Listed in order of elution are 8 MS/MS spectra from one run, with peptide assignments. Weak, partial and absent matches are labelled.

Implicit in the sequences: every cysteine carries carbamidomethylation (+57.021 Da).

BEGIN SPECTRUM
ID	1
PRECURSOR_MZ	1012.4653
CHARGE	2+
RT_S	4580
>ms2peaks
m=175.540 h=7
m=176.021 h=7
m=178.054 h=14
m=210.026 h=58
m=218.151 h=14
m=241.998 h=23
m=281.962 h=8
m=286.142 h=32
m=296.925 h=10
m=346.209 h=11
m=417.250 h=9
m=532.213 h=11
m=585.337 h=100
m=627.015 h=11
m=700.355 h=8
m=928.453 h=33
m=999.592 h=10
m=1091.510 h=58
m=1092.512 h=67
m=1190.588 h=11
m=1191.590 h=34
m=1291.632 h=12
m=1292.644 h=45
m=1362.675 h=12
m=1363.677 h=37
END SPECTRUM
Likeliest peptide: LGDMDQATVYNNDPAAQAK selected as M+2
Conf.: confident
Runners-up: nothing close
Annotation: 218.151 y2, 286.142 b3, 346.209 y3, 417.250 y4, 532.213 b5, 585.337 y6, 700.355 y7, 928.453 y9, 1091.510 y10, 1092.512 y10 isotope, 1190.588 y11, 1191.590 y11 isotope, 1291.632 y12, 1292.644 y12 isotope, 1362.675 y13, 1363.677 y13 isotope

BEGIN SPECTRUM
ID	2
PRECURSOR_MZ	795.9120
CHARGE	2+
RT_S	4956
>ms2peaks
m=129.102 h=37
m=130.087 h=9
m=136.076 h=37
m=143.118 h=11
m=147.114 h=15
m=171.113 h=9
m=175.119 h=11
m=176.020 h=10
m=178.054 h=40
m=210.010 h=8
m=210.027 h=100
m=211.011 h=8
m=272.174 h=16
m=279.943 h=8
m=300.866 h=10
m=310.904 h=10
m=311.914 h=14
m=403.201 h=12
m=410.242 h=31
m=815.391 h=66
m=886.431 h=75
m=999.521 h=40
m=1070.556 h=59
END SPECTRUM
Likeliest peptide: GLYSVAIAPETSEPR selected as M+1
Conf.: confident
Runners-up: nothing close
Annotation: 136.076 immonium Y, 143.118 a2, 171.113 b2, 175.119 y1, 272.174 y2, 403.201 b4-H2O, 815.391 y7, 886.431 y8, 999.521 y9, 1070.556 y10

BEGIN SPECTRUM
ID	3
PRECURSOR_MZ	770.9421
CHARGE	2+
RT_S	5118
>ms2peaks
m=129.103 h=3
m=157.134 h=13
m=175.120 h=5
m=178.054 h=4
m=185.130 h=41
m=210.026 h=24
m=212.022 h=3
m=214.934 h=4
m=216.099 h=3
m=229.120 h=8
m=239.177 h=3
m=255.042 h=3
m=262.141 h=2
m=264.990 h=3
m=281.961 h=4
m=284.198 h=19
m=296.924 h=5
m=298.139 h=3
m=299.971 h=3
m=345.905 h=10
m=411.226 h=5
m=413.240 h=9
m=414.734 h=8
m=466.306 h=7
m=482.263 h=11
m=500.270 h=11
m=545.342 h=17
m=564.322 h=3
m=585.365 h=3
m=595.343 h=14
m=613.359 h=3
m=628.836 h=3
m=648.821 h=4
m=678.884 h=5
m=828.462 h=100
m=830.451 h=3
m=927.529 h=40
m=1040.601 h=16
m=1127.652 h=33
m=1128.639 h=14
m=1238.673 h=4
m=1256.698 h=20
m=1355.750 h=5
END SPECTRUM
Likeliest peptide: ALVESIVPADKLER selected as M+1
Conf.: confident
Runners-up: nothing close
Annotation: 157.134 a2, 175.120 y1, 185.130 b2, 229.120 internal VE, 284.198 b3, 413.240 b4, 414.734 y7^2+, 482.263 b5-H2O, 500.270 b5, 545.342 y4, 564.322 y10^2+, 585.365 a6, 595.343 b6-H2O, 613.359 b6, 628.836 y11^2+, 828.462 y7, 927.529 y8, 1040.601 y9, 1127.652 y10, 1238.673 y11-H2O, 1256.698 y11, 1355.750 y12

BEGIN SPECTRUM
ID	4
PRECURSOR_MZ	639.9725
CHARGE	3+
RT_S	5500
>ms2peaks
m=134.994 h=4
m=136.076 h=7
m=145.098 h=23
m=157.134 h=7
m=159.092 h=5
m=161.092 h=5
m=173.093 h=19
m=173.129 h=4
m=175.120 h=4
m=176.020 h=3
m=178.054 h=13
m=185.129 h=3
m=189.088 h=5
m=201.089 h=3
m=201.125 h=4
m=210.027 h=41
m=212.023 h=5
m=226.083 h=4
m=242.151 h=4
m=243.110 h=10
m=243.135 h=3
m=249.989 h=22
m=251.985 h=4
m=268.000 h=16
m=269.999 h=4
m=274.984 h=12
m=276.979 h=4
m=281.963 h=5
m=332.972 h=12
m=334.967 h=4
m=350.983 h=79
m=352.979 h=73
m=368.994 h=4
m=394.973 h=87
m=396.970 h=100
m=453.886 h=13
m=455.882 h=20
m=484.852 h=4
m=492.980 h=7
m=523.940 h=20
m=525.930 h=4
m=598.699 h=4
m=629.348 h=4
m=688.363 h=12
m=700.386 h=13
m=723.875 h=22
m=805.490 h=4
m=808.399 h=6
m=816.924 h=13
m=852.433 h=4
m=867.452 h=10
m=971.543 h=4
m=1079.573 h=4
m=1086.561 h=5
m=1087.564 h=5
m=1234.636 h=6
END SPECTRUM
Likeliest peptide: TAEADDDLDSAIAYYKR selected as M+1
Conf.: leaning
Runners-up: nothing close
Annotation: 136.076 immonium Y, 145.098 a2, 173.093 b2, 175.120 y1, 629.348 y4, 700.386 y5, 808.399 y14^2+, 971.543 y8, 1086.561 y9, 1087.564 y9 isotope

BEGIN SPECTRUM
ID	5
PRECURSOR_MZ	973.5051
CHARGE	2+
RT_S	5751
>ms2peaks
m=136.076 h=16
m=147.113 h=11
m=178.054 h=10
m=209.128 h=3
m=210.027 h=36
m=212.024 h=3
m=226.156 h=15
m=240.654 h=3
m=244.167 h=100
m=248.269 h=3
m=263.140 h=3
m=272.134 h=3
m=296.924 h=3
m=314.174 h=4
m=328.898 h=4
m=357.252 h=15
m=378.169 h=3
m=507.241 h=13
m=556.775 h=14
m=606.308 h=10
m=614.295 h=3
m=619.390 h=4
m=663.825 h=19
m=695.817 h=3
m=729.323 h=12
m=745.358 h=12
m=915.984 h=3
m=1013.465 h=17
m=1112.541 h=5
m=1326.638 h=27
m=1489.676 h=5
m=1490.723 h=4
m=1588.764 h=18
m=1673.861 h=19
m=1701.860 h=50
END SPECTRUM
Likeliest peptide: DRAAEADQGVVVDYVIPK selected as M+1
Conf.: confident
Runners-up: nothing close
Annotation: 136.076 immonium Y, 147.113 y1, 226.156 y2-H2O, 244.167 y2, 263.140 internal YV, 272.134 b2, 314.174 internal VVD, 357.252 y3, 378.169 internal VDY, 507.241 b10^2+, 556.775 b11^2+, 606.308 b12^2+, 614.295 b6, 619.390 y5, 663.825 b13^2+, 729.323 b7, 745.358 b14^2+, 1013.465 b10, 1112.541 b11, 1326.638 b13, 1489.676 b14, 1588.764 b15, 1673.861 y16, 1701.860 b16

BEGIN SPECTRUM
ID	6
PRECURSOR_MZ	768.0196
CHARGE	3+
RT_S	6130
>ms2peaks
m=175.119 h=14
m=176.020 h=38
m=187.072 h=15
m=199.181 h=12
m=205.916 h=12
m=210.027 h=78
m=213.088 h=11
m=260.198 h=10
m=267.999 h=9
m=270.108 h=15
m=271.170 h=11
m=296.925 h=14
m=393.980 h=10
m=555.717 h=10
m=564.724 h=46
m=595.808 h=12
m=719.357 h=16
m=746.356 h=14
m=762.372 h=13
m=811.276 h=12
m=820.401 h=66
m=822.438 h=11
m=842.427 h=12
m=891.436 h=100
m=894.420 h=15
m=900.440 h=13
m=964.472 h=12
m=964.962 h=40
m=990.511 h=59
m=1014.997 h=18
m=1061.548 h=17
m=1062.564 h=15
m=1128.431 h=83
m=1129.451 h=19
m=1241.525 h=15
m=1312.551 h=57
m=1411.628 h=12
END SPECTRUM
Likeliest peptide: SGETEDSTIADLAVATNCGQIK plus a sodium ion in place of a proton (+21.982 Da), site not determined
Conf.: tentative
Runners-up: nothing close
Annotation: 187.072 internal GE, 260.198 y2, 719.357 y6, 820.401 y7, 842.427 y16^2+, 891.436 y8, 964.472 y18^2+, 990.511 y9, 1014.997 y19^2+, 1061.548 y10, 1128.431 b11, 1241.525 b12, 1312.551 b13, 1411.628 b14

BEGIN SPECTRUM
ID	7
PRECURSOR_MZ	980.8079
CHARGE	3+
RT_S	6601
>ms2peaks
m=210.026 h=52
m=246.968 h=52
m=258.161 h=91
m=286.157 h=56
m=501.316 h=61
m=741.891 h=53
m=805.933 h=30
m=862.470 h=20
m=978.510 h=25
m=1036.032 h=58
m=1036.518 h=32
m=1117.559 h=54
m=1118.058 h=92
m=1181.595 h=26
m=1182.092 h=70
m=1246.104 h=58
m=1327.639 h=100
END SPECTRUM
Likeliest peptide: WVYEQYDTMIQGNSLQRPGGDAGVVR selected as M+1
Conf.: fairly confident
Runners-up: nothing close
Annotation: 258.161 a2, 286.157 b2, 501.316 y5, 741.891 y15^2+, 805.933 y16^2+, 862.470 y17^2+, 978.510 y19^2+, 1036.032 y20^2+, 1117.559 y21^2+, 1118.058 y21^2+ isotope, 1181.595 y22^2+, 1182.092 y22^2+ isotope, 1246.104 y23^2+, 1327.639 y24^2+

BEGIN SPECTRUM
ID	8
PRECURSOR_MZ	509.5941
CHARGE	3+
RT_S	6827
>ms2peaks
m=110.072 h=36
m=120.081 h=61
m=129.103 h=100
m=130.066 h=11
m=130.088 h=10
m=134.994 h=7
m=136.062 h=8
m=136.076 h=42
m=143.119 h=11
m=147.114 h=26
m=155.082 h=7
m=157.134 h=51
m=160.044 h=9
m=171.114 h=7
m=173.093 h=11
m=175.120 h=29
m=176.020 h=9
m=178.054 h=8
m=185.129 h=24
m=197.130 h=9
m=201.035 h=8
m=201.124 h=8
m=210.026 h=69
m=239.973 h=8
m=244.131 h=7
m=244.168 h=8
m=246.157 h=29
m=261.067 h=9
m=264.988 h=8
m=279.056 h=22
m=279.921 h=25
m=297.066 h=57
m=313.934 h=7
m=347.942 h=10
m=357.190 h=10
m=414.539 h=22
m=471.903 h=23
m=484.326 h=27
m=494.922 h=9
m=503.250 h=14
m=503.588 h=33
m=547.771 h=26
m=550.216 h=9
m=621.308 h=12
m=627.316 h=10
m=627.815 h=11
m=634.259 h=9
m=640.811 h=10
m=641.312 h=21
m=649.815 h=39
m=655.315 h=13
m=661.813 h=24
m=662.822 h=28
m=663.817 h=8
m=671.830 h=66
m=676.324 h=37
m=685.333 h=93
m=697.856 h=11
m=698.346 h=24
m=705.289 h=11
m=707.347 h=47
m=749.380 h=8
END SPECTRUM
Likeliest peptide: no peptide assigned

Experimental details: Proteins were cut into peptides with trypsin. Run on Q Exactive.